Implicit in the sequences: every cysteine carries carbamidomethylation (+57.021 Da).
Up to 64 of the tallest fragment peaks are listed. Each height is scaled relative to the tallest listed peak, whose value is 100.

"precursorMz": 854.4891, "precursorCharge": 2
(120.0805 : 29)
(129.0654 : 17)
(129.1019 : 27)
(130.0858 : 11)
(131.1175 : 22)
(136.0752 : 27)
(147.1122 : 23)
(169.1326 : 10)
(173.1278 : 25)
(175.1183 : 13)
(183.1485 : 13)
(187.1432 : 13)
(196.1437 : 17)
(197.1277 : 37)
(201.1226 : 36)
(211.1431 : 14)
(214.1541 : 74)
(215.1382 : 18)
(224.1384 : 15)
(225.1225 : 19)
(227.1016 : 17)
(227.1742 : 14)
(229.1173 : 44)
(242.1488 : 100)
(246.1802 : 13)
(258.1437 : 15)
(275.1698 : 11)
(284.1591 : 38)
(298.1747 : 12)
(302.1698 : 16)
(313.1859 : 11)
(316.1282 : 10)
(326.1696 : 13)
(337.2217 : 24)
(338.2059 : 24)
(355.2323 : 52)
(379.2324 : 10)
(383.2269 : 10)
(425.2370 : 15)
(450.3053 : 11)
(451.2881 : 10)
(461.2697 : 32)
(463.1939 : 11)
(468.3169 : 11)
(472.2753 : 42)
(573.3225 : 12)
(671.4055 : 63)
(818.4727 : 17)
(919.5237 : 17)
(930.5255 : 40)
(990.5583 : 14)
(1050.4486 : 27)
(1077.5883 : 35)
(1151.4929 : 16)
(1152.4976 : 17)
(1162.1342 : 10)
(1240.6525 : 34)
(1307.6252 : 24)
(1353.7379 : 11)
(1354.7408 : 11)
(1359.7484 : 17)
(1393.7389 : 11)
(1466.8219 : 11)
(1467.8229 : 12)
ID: QILLYSATFPISVQK 65%; alternatively QILLYSATFPLSVQK 30%
The I/L forms fit the peaks equally well.
Peak annotations (first sequence): 120.08 immonium F, 129.10 y1-H2O, 130.09 y1-NH3, 136.08 immonium Y, 147.11 y1, 173.13 internal IS-CO, 183.15 internal PI-CO, 201.12 internal IS, 211.14 internal PI, 214.15 a2, 224.14 b2-H2O, 225.12 b2-NH3, 227.17 internal IL, 242.15 b2, 258.14 y2-NH3, 275.17 y2, 298.17 internal PIS, 337.22 b3-H2O, 338.21 b3-NH3, 355.23 b3, 450.31 b4-H2O, 451.29 b4-NH3, 461.27 y4, 468.32 b4, 671.41 y6, 818.47 y7, 919.52 y8, 990.56 y9, 1077.59 y10, 1240.65 y11, 1353.74 y12, 1354.74 y12 iso1, 1466.82 y13, 1467.82 y13 iso1

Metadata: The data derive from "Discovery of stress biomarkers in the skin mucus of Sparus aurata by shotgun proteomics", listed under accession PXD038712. Sample organism: Sparus aurata. Experimental condition: material: skin mucus; treatment: hypoxia. Proteolytic enzyme: trypsin. Data were collected on Q Exactive.